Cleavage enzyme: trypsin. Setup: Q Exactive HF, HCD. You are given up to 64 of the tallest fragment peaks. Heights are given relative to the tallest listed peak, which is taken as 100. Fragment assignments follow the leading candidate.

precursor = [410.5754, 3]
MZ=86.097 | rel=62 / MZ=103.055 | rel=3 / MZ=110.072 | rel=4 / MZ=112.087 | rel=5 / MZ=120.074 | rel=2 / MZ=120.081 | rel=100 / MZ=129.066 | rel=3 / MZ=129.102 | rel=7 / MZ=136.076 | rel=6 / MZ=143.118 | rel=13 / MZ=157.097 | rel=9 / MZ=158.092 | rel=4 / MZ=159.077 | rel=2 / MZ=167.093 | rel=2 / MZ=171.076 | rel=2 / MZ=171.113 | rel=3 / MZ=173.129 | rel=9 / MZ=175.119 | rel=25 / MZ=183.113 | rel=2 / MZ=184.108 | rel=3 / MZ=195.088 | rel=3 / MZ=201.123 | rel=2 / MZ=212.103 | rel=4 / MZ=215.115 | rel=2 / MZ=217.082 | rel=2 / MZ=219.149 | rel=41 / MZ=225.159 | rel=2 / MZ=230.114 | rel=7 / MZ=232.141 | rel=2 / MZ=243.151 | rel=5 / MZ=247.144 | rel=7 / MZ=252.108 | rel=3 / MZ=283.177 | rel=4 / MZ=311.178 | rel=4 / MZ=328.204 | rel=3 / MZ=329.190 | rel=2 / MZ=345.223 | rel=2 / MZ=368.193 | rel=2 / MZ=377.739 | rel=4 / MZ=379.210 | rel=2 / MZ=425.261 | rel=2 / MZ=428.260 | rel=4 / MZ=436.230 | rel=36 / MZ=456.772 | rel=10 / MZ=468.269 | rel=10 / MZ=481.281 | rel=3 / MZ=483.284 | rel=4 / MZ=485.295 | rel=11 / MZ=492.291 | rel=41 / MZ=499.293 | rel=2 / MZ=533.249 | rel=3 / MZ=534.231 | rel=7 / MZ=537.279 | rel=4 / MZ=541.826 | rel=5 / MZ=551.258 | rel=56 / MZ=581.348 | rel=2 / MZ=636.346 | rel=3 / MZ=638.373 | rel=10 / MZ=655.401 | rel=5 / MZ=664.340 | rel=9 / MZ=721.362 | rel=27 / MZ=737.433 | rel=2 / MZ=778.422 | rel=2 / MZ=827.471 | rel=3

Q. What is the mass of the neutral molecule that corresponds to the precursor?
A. Applying (m/z − 1.00728) × 3 yields 1228.704 Da.

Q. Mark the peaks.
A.
175.119 → y1
485.295 → y4
243.151 → y4^2
655.401 → y6
328.204 → y6^2
377.739 → y7^2
428.260 → y8^2
456.772 → y9^2
492.291 → y10^2
541.826 → y11^2
247.144 → b2
158.092 → y1-17
468.269 → y4-17
581.348 → y5-17
638.373 → y6-17
483.284 → y10-18^2
219.149 → a2
129.066 → internal AG
129.102 → internal VG-28
143.118 → internal VA-28
157.097 → internal VG
159.077 → internal GT
171.113 → internal VA
173.129 → internal TV-28
183.113 → internal TV-18
201.123 → internal TV
212.103 → internal AGT-18
230.114 → internal AGT
86.097 → Imm-L/I
112.087 → Imm-R-17
120.081 → Imm-F

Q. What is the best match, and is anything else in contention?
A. FVAGTVGLPGRR
Confidence: almost certain, 99%